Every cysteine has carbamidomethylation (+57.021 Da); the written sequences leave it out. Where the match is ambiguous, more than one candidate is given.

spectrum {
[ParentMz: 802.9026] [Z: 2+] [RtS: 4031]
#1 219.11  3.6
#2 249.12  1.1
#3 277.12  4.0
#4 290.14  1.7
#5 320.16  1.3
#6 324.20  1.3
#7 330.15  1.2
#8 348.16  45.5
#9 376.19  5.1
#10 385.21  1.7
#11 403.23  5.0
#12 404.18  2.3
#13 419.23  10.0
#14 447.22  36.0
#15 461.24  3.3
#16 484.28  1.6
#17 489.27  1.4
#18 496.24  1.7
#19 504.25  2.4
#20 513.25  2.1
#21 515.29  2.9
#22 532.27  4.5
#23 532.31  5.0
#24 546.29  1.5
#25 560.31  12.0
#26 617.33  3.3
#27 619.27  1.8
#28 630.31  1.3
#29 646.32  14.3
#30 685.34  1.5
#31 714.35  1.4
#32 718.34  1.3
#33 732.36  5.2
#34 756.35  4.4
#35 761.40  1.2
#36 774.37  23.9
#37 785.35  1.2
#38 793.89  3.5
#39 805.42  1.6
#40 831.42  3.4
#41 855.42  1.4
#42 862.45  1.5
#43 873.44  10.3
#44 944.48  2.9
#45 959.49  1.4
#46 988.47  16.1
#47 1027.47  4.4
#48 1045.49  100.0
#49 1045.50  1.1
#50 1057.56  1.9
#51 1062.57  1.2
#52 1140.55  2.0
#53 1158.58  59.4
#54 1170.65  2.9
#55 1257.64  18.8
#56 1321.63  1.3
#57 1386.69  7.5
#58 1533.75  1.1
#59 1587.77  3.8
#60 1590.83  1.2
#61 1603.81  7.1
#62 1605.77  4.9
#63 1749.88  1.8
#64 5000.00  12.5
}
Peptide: AFEVIGDVQNEIDR [99%]
Molecular formula: C69H109N19O25 | Theoretical neutral mass: 1603.7842 Da | Mass error: +4.0 ppm | Intensity explained: 82% | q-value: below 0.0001 | Observed mass: 1603.791 Da
Assigned peaks:
ion	m/z
b2	219.11
y2	290.14
a3	320.16
b3	348.16
int. FEV	376.19
int. VIGD	385.21
y3	403.23
a4	419.23
b4	447.22
int. FEVI	489.27
y4	532.27
a5	532.31
b5	560.31
b6	617.33
y5	646.32
y12-NH3 2+	685.34
b7-H2O	714.35
b7	732.36
y6	774.37
prec-H2O 2+	793.89
b8	831.42
y7	873.44
b9	959.49
y8	988.47
y9	1045.49
y10	1158.58
y11	1257.64
y12	1386.69
y13	1533.75

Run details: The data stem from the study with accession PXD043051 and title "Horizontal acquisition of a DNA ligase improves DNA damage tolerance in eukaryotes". The material is from Adineta vaga. The protease used was trypsin. Instrument: timsTOF Pro.